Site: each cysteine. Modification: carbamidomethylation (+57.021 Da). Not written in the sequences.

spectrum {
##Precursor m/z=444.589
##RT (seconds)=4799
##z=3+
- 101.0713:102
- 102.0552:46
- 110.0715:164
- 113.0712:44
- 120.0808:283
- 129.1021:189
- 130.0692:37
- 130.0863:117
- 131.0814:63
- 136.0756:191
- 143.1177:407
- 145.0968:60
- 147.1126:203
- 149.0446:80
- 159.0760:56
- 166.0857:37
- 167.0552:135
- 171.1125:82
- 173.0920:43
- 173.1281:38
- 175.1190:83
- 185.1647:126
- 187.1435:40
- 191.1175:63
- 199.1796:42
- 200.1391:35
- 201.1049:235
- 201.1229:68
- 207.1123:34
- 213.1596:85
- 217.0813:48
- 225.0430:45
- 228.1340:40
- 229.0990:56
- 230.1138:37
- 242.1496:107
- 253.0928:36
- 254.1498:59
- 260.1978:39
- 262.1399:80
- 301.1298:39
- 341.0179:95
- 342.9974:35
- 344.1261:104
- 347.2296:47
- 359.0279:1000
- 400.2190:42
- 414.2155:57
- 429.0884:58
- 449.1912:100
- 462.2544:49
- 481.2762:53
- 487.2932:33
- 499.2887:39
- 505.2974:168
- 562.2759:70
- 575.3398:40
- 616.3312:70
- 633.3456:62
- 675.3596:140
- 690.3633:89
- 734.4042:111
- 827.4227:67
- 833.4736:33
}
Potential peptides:
  GTIQVVTQGTSLK 0.99
Modified residues: none; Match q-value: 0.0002; Observed mass: 1330.745 Da
Fragment annotation: {"y1 +K": 147.1126, "y2 +L": 260.1978, "y3 +S": 347.2296, "y5 +GT": 505.2974, "y7 +TQ": 734.4042, "y8 +V": 833.4736, "b2 +GT": 159.0760, "b4 +IQ": 400.2190, "b5 +V": 499.2887, "y1-H2O": 129.1021, "y1-NH3": 130.0863, "y5-H2O": 487.2932, "y6-NH3": 616.3312, "b3-H2O": 254.1498, "b5-H2O": 481.2762, "a2": 131.0814, "imm Q": 101.0713}

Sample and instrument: Origin (species): Mus musculus. Sample conditions: material: whole brain lysate immunoprecipitate; treatment: anti-Gαo IP, GDP; dose: 100 µM nucleotide; extract: gel plug in-gel tryptic digest. Proteins were digested with trypsin. Fragment spectra were generated by HCD and measured on Q Exactive Plus.